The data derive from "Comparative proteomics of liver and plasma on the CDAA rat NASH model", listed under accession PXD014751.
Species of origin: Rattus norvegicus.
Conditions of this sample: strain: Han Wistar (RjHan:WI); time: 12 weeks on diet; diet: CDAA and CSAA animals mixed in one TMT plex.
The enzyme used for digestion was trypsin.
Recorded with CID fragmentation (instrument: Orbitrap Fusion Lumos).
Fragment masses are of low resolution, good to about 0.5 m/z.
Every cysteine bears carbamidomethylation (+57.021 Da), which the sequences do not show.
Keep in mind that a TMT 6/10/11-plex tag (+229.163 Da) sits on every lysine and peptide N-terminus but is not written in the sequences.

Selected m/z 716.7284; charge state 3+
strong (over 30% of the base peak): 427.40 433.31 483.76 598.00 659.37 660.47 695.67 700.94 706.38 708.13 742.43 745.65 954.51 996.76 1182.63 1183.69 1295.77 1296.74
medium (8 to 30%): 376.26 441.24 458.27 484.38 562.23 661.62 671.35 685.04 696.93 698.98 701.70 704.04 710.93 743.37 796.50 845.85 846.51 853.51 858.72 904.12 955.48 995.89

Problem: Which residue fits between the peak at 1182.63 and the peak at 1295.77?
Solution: The difference is 113.14, which corresponds to leucine or isoleucine (L/I), residue mass 113.08.

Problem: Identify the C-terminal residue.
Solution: K (lysine).

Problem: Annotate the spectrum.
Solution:
y1 +K: 376.26
y2 +G: 433.31
y3 +E: 562.23
y4 +P: 659.37
y6 +HG: 853.51
y6^2: 427.40
y7^2 +I: 483.76
y9^2 +ID: 598.00
y11^2 +PD: 704.04
y13^2 +NA: 796.50
y14^2 +V: 845.85
b2 +LD: 458.27
b4 +VN: 671.35
b5 +A: 742.43
b7 +PD: 954.51
b9 +ID: 1182.63
b10 +I: 1295.77
b12^2 +HG: 745.65
b14^2 +PE: 858.72
b2-NH3: 441.24
b11-H2O^2: 708.13
precursor-H2O^3: 710.93
y4 iso1: 660.47
b5 iso1: 743.37
b7 iso1: 955.48
b9 iso1: 1183.69
b10 iso1: 1296.74

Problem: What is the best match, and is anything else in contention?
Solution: LDVNAPDIDIHGPEGK (confident, 99%)

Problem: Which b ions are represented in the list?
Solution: b2, b4, b5, b7, b9, b10, b12 and b14.

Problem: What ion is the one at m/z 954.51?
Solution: You are looking at b7 at m/z 954.51, which corresponds to the first 7 residues (LDVNAPD), charge 1+.

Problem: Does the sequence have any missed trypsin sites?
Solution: Zero.

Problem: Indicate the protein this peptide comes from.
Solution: AHNAK nucleoprotein (Ahnak, A0ABK0LFP9), residues 2695 to 2710 (other genes whose proteins hold it: 1).